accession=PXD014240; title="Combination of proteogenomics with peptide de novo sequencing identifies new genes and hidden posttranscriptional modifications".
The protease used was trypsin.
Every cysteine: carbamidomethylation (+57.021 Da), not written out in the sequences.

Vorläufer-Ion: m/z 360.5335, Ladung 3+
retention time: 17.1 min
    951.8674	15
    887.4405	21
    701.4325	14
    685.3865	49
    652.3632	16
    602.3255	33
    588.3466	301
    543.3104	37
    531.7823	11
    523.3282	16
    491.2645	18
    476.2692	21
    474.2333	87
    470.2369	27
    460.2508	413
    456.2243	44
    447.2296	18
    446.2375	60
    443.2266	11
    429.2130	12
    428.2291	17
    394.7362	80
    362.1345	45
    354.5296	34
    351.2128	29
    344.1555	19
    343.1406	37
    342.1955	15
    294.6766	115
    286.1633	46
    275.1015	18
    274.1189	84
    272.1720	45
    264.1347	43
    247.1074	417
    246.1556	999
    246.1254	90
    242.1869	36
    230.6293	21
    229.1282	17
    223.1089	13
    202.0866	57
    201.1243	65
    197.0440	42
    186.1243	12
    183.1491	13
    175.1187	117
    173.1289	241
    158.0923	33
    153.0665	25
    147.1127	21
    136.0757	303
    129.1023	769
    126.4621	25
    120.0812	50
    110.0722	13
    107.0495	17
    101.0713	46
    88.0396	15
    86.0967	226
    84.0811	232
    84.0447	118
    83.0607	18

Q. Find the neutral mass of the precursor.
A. Taking the proton mass 1.00728 off the m/z and then multiplying by 3 gives 1078.579 Da.

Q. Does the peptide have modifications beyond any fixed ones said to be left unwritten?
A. No.

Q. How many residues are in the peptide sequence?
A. 9 amino acid residues.

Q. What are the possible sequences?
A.
1. QYSLKVDAR - 99%

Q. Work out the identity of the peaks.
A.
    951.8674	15 ?
    887.4405	21 ?
    701.4325	14 y6
    685.3865	49 ?
    652.3632	16 ?
    602.3255	33 b5-H2O
    588.3466	301 y5
    543.3104	37 ?
    531.7823	11 ?
    523.3282	16 ?
    491.2645	18 ?
    476.2692	21 y8^2
    474.2333	87 b4-H2O
    470.2369	27 ?
    460.2508	413 y4
    456.2243	44 ?
    447.2296	18 ?
    446.2375	60 ?
    443.2266	11 y4-NH3
    429.2130	12 ?
    428.2291	17 ?
    394.7362	80 y7^2
    362.1345	45 b3-NH3
    354.5296	34 p-H2O^3
    351.2128	29 ?
    344.1555	19 y3-NH3
    343.1406	37 ?
    342.1955	15 ?
    294.6766	115 y5^2
    286.1633	46 y5-NH3^2
    275.1015	18 b2-NH3
    274.1189	84 b2-H2O
    272.1720	45 ?
    264.1347	43 a2
    247.1074	417 ?
    246.1556	999 y2
    246.1254	90 ?
    242.1869	36 LK internal
    230.6293	21 y4^2
    229.1282	17 y2-NH3
    223.1089	13 ?
    202.0866	57 ?
    201.1243	65 SL internal
    197.0440	42 ?
    186.1243	12 ?
    183.1491	13 ?
    175.1187	117 y1
    173.1289	241 SL-CO internal
    158.0923	33 y1-NH3
    153.0665	25 ?
    147.1127	21 ?
    136.0757	303 imm. Y
    129.1023	769 ?
    126.4621	25 ?
    120.0812	50 ?
    110.0722	13 ?
    107.0495	17 ?
    101.0713	46 a1
    88.0396	15 imm. D
    86.0967	226 imm. L/I
    84.0811	232 imm. K-NH3
    84.0447	118 imm. Q-NH3
    83.0607	18 ?

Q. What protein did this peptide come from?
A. APP protein (app, Q50JB7), residues 107 to 115.

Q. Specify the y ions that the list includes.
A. y1, y2, y4, y5, y6, y7 and y8.